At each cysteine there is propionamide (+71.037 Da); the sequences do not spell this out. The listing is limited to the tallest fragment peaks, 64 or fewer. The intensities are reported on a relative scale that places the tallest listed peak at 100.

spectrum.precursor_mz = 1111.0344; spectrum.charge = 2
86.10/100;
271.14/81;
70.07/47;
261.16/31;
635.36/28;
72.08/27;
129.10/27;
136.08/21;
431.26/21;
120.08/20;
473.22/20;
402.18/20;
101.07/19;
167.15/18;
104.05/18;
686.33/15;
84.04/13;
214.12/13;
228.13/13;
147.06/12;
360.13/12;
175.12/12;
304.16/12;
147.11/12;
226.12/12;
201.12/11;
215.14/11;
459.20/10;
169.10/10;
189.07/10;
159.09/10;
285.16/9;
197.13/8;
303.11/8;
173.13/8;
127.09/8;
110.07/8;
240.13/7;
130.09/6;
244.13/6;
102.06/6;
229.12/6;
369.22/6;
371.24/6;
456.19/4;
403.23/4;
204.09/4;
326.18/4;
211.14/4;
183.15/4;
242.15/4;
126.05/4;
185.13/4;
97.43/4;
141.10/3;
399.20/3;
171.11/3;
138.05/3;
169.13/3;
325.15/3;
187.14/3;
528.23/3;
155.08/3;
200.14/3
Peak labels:
147.11: y1 +K
261.16: y2 +N
431.26: y4 +GI
635.36: y6 +GF
214.12: b2 +[Carbamyl]-GI
271.14: b3 +G
402.18: b4 +M
459.20: b5 +G
686.33: b7 +NI
129.10: y1-H2O
130.09: y1-NH3
244.13: y2-NH3
127.09: int. GP-CO
141.10: int. PA-CO
155.08: int. GP
169.10: int. PA
171.11: int. IG
189.07: int. GM
200.14: int. NI-CO
226.12: int. GPA
228.13: int. NI
285.16: int. GNI
303.11: int. MGN
360.13: int. GMGN
70.07: immonium P
84.04: immonium E-H2O
86.10: immonium L/I
102.06: immonium E
104.05: immonium M
120.08: immonium F
Likeliest peptide: [Carbamyl]-GIGMGNIGPAGMGMEGIGFGINK
Confidence in the match: 0.40
Other contenders: none

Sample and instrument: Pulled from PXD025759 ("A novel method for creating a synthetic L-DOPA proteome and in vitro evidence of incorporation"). Sample origin: Homo sapiens. Experimental condition: strain: SH-SY5Y; material: cell lysate tryptic digest (pooled, untreated cells); treatment: none (unconverted control digest); dose: none. Digestion of the proteins employed trypsin. Source instrument: Q Exactive.